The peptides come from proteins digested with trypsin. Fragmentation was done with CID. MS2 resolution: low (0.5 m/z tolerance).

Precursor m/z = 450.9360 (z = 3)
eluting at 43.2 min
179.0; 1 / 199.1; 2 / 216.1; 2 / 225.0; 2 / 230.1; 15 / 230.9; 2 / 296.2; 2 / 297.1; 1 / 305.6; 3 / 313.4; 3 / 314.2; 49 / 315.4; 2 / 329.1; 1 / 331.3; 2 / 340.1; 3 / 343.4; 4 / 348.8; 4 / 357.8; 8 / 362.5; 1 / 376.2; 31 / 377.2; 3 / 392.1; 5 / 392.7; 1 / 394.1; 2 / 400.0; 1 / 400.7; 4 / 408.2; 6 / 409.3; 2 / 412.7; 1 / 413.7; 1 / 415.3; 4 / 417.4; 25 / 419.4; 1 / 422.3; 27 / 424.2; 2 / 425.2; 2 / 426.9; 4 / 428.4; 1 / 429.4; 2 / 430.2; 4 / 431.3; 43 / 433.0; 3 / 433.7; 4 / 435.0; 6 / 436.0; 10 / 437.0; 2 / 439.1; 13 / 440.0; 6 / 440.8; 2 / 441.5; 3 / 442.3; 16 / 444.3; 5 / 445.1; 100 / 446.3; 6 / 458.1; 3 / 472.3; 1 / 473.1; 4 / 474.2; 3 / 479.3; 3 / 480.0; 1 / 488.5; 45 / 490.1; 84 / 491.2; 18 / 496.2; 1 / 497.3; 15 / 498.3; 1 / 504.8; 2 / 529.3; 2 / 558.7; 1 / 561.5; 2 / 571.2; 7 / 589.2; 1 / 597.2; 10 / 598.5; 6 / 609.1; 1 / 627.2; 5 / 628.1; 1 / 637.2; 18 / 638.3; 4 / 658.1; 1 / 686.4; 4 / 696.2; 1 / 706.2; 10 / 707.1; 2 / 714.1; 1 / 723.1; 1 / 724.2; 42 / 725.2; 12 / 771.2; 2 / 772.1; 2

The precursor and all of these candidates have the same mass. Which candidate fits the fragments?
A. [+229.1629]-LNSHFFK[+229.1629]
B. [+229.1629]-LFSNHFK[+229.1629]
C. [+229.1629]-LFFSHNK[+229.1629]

Choice C, [+229.1629]-LFFSHNK[+229.1629].

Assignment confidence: almost certain
Peaks accounted for: 314.2 y3^2, 376.2 y1, 377.2 y1+i, 422.3 b5-H2O^2 or y5-H2O^2, 431.3 y5^2 or b5^2, 445.1 precursor-H2O^3, 488.5 b6^2, 490.1 y2 or b2, 627.2 y3, 628.1 y3+i, 637.2 b3, 638.3 b3+i, 706.2 b4-H2O, 707.1 b4-H2O+i, 724.2 b4, 725.2 b4+i